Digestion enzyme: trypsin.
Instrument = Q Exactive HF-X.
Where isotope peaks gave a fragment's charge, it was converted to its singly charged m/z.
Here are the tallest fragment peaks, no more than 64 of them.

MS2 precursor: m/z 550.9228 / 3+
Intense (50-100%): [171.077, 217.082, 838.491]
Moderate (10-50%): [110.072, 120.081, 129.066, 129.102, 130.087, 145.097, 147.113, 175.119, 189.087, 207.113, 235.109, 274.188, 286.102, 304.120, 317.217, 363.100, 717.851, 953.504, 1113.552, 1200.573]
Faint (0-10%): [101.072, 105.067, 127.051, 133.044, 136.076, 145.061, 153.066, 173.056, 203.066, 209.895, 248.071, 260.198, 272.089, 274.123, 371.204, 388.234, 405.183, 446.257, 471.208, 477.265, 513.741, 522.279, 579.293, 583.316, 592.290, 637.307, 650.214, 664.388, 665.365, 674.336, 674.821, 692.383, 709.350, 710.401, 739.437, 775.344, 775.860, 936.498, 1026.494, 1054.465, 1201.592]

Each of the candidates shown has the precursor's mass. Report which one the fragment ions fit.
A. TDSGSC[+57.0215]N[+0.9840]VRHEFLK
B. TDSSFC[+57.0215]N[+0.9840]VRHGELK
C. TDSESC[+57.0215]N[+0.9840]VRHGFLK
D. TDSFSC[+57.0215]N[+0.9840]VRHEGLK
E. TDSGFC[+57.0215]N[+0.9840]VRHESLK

Select D (TDSFSC[+57.0215]N[+0.9840]VRHEGLK). Matched b and y ions stand at 7 for A, 12 for B, 6 for C, 14 for D and 6 for E.

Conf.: almost certain
Peak identities: 110.072 H immonium | 120.081 F immonium | 129.102 y1-H2O | 130.087 y1-NH3 | 133.044 C(cam) immonium | 147.113 y1 | 189.087 a2 | 203.066 internal DS | 207.113 internal SF-CO | 217.082 b2 | 235.109 internal SF | 248.071 internal SC[+57.0215] | 260.198 y2 | 286.102 b3-H2O | 317.217 y3 | 363.100 internal SC[+57.0215]N[+0.9840] | 371.204 internal N[+0.9840]VR | 446.257 y4 | 477.265 y8²⁺ | 522.279 internal VRHE | 583.316 y5 | 592.290 y10-NH3²⁺ | 674.336 y11²⁺ | 717.851 y12²⁺ | 775.344 y13²⁺ | 838.491 y7 | 936.498 y8-NH3 | 953.504 y8 | 1113.552 y9 | 1200.573 y10